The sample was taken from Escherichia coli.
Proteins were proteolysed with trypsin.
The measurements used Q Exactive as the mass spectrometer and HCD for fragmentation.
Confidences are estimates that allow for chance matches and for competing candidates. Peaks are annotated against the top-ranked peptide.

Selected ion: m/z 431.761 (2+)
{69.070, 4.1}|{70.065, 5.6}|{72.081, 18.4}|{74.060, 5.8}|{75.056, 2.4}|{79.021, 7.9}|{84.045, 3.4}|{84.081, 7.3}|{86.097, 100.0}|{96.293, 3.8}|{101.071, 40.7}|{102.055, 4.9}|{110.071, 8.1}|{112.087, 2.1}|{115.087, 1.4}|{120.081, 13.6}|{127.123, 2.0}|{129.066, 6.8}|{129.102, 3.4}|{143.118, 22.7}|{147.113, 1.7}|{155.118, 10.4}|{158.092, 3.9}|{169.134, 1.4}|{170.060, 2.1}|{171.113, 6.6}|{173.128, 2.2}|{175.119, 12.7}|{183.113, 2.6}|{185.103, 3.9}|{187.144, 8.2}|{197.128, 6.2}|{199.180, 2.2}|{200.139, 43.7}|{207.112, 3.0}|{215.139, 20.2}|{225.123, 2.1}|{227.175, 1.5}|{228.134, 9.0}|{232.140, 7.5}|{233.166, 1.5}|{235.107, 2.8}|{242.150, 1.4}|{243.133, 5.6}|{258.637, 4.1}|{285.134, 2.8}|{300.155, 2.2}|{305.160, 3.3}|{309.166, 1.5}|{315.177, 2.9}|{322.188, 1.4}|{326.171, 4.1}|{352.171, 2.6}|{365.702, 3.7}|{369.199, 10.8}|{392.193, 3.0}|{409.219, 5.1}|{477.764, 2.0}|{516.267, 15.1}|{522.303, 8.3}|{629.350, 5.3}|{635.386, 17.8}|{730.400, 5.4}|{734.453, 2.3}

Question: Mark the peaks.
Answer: 175.119 (y_1+ +R) | 322.188 (y_2+ +F) | 409.219 (y_3+ +S) | 522.303 (y_4+ +L) | 635.386 (y_5+ +L) | 734.453 (y_6+ +V) | 129.066 (b_1+ +[Carbamidomethyl]-A) | 228.134 (b_2+ +V) | 158.092 (y_1-NH3+) | 305.160 (y_2-NH3+) | 392.193 (y_3-NH3+) | 101.071 (a_1+) | 200.139 (a_2+) | 199.180 (LL-CO internal) | 207.112 (SF-CO internal) | 227.175 (LL internal) | 235.107 (SF internal) | 72.081 (Imm-V) | 86.097 (Imm-L/I) | 112.087 (Imm-R-NH3) | 120.081 (Imm-F)

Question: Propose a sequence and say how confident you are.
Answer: {"[Carbamidomethyl]-AVLLSFR": "90%"}

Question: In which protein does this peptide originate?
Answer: 2,3,4,5-tetrahydropyridine-2,6-dicarboxylate N-succinyltransferase (dapD, Q8X8Y7), residues 62 to 68.

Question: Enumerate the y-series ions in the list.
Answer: y1, y2, y3, y4, y5 and y6.

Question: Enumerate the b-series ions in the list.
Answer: b1 and b2.